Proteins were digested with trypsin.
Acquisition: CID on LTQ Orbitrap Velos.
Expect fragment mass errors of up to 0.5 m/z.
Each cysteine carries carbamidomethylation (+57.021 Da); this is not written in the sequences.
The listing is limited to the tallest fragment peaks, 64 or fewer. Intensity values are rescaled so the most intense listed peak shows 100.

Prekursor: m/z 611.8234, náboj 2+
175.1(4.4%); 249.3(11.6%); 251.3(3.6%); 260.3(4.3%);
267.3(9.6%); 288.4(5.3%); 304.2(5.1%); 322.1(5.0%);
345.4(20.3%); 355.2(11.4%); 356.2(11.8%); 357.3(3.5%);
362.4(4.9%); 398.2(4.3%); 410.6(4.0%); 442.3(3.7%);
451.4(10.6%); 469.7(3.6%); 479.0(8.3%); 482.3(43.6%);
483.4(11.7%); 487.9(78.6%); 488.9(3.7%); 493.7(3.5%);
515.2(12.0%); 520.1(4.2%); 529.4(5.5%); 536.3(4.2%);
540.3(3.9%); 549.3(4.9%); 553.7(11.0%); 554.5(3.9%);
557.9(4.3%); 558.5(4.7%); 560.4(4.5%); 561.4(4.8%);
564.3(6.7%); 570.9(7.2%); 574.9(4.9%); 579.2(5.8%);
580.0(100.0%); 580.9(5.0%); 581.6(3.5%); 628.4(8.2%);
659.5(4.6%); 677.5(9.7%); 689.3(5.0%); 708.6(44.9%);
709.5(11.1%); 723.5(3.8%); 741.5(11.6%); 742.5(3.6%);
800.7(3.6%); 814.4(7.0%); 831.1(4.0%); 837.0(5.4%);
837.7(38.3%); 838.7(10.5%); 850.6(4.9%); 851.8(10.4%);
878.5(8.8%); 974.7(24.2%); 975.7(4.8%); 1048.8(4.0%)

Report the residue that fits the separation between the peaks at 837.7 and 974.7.
Delta = 137.0; match: histidine (H) (residue mass 137.1).

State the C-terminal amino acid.
The residue is arginine (R).

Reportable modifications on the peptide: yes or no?
Yes, modified as follows: oxidation on M2.

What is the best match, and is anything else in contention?
1. TM(ox)HELIHGLR (0.99)

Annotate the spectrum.
175.1 [y1], 249.3 [b2], 288.4 [y2], 345.4 [y3], 355.2 [y6^2+], 479.0 [y8-18^2+], 482.3 [y4], 483.4 [y4 iso1], 487.9 [y8^2+], 515.2 [b4], 561.4 [y9^2+], 628.4 [b5], 708.6 [y6], 709.5 [y6 iso1], 723.5 [b6-18], 741.5 [b6], 742.5 [b6 iso1], 837.7 [y7], 838.7 [y7 iso1], 878.5 [b7], 974.7 [y8], 975.7 [y8 iso1]

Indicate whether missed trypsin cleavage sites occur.
No missed cleavages.

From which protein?
Profilin (PFN3, K4IWU4), residues 124 to 133.